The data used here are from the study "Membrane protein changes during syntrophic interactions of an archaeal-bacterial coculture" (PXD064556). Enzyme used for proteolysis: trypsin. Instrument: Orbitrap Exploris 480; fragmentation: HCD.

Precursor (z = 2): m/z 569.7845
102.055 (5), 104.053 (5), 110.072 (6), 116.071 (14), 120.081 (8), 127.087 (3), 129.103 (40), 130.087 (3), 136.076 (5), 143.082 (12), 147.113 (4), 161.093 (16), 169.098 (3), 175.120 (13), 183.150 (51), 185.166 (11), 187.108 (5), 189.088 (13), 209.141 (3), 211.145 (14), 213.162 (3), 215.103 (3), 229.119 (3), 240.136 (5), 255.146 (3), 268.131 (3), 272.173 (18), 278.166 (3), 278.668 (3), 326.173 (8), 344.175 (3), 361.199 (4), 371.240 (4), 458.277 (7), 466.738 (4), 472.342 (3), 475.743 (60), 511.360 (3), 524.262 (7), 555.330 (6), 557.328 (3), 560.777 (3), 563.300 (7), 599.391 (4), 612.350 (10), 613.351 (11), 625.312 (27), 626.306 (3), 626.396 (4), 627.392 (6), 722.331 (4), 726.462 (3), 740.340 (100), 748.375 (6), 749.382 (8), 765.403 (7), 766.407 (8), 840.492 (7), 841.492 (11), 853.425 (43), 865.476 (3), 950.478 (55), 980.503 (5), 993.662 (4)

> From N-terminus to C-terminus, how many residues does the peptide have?
Number of residues: 9.

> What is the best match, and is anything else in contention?
STPIDTYWR
Conf.: confident, 99%

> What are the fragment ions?
136.076 -> immonium Y, 161.093 -> a2, 175.120 -> y1, 183.150 -> int(PI-CO), 189.088 -> b2, 211.145 -> int(PI), 229.119 -> int(ID), 268.131 -> b3-H2O, 326.173 -> int(PID), 344.175 -> y2-NH3, 361.199 -> y2, 466.738 -> y7-H2O++, 475.743 -> y7++, 524.262 -> y3, 560.777 -> prec-H2O++, 625.312 -> y4, 722.331 -> y5-H2O, 740.340 -> y5, 853.425 -> y6, 950.478 -> y7

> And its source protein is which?
LUD domain-containing protein (DVU_2138, Q72A59, Nitratidesulfovibrio vulgaris), residues 2 to 10.

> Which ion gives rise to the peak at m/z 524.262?
The peak at m/z 524.262 is assigned to y3, which represents the last 3 residues (YWR), charge 1+.